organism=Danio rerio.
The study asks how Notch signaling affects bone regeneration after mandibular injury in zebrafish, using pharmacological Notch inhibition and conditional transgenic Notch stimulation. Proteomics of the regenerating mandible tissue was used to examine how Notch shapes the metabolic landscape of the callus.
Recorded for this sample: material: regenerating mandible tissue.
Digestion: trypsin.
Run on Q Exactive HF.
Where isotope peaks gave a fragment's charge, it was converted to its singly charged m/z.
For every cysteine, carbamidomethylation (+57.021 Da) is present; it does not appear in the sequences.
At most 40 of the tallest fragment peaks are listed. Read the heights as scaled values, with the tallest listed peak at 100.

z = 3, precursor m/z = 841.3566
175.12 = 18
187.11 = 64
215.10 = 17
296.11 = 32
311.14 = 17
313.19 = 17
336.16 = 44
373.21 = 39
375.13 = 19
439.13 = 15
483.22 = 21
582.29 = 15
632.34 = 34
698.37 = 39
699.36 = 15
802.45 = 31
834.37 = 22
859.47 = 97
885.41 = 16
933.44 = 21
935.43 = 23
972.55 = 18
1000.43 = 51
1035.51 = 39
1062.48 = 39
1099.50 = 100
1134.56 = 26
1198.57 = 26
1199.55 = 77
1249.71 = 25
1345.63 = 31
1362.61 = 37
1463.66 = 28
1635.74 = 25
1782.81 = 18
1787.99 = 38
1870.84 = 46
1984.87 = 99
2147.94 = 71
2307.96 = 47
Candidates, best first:
#1 DVCYDSFTATYHEVNTEWER, near certain, 99%
Formula: C110H152N28O39S
Matched intensity: 47%
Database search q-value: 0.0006
Neutral mass: 2521.048 Da
Order not shown by the fragments: D1-V2, T8-A9, N15-E19
Matched peaks: 175.12 y1 +R | 834.37 y6 | 933.44 y7 +V | 1062.48 y8 +E | 1199.55 y9 +H | 1362.61 y10 +Y | 1463.66 y11 +T | 1635.74 y13 +TA | 1782.81 y14 +F | 935.43 y15²⁺ +S | 1984.87 y16 +D | 2147.94 y17 +Y | 2307.96 y18 +C | 215.10 b2 +DV | 375.13 b3 +C | 187.11 a2 | 336.16 internal SFT | 439.13 internal CYD